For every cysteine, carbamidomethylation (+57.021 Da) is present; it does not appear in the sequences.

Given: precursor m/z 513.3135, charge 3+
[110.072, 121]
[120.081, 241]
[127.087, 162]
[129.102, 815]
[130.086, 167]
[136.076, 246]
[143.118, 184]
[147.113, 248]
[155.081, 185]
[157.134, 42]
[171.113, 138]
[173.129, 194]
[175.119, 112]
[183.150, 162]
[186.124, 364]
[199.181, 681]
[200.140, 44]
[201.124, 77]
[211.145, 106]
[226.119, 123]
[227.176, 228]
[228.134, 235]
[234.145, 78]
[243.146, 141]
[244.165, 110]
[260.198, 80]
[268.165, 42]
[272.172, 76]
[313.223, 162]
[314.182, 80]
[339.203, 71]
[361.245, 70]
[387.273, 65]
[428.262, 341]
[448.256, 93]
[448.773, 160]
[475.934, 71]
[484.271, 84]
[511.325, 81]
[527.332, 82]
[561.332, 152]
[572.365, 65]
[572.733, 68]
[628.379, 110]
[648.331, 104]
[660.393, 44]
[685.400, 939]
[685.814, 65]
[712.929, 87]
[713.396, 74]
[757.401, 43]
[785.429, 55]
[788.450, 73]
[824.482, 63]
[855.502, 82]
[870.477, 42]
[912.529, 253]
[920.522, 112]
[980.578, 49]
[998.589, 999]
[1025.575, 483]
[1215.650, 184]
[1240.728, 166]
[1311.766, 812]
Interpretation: LLAGGKPLQVAETLK [confident, 99%]
Elemental formula: C70H124N18O20
Calculated monoisotopic mass: 1536.9239 Da
Error: -3.4 ppm
Explained intensity: 40%
Backbone bonds with an ion: 9 of 14
From protein: Cytochrome b-c1 complex subunit 2, mitochondrial (SMACR_07797, A0A8S8ZML6)
Residues: 387-401
Taxon: Sordaria macrospora
Precursor neutral mass: 1536.919 Da
Peptide ends: one end was not made by the enzyme
Residues whose order the peaks leave open: G4-K6, P7-L8, V10-E12
Interpreted peaks: 147.113: y1, 260.198: y2, 361.245: y3, 660.393: y6, 788.450: y7, 998.589: y9, 1240.728: y12, 1311.766: y13, 712.929: y14²⁺, 227.176: b2, 129.102: y1-H2O, 130.086: y1-NH3, 980.578: y9-H2O, 199.181: a2, 243.146: internal GGK, 314.182: internal AGGK, 339.203: internal PLQ

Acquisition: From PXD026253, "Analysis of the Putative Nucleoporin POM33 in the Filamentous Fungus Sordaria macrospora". The sample material stems from Sordaria macrospora. The digesting enzyme was trypsin. The instrument was Q Exactive HF. Multiply charged fragments may be listed at their singly charged m/z, since the data were charge-deconvoluted.